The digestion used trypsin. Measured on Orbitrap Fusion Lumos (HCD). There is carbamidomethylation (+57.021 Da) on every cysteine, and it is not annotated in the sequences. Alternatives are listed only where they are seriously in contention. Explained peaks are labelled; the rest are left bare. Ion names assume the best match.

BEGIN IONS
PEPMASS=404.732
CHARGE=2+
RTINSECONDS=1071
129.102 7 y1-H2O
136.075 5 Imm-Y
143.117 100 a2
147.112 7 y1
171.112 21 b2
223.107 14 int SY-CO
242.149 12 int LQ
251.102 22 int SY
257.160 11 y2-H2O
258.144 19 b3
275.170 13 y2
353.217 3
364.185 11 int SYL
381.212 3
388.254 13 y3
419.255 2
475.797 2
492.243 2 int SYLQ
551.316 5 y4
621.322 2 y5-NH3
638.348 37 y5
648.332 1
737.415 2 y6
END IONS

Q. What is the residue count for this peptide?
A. 7 amino acid residues.

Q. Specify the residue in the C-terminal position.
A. Lysine, i.e. K.

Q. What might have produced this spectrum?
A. AVSYLQK
Probability correct: 99%
Next best: n/a